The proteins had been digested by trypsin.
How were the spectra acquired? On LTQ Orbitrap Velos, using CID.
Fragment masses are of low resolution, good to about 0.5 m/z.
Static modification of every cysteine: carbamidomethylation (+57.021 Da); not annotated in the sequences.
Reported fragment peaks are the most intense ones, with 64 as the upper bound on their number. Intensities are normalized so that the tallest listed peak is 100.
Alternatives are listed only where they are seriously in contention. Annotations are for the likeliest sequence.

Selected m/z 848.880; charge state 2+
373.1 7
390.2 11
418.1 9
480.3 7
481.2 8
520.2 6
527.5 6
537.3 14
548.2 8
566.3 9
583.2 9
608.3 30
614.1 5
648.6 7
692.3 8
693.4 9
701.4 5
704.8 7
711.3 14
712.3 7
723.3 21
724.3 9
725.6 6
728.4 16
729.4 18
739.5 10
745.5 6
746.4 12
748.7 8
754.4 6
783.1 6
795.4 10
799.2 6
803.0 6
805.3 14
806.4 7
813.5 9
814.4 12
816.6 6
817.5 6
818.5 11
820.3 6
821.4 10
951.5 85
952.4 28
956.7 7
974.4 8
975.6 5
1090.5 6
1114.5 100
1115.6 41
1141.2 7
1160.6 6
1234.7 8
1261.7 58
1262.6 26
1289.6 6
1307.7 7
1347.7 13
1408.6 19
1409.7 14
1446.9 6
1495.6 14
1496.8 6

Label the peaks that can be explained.
373.1 y3-NH3+ | 390.2 y3+ | 418.1 b4-H2O+ | 520.2 y4-NH3+ | 537.3 y4+ | 566.3 b5-NH3+ | 583.2 b5+ | 608.3 y5+ | 704.8 y11++ | 723.3 y6+ | 724.3 y6+ isotope | 728.4 b6-H2O+ | 729.4 b6-NH3+ | 739.5 y12-H2O++ | 746.4 b6+ | 820.3 y7-H2O+ | 951.5 y8+ | 952.4 y8+ isotope | 974.4 b8+ | 975.6 b8+ isotope | 1114.5 y9+ | 1115.6 y9+ isotope | 1160.6 b10+ | 1261.7 y10+ | 1262.6 y10+ isotope | 1289.6 b11-H2O+ | 1307.7 b11+ | 1408.6 y11+ | 1409.7 y11+ isotope | 1495.6 y12+ | 1496.8 y12+ isotope

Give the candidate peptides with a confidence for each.
1. NSSFFYIDDAFNEK (0.99)

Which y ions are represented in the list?
y3, y4, y5, y6, y8, y9, y10, y11 and y12.

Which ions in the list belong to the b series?
b5, b6, b8, b10 and b11.

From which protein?
Site-specific DNA-methyltransferase (adenine-specific) (mhp641, Q5ZZR6, Mesomycoplasma hyopneumoniae), residues 361 to 374.

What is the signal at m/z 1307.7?
m/z 1307.7 represents b11+, namely the first 11 residues (NSSFFYIDDAF), charge 1+.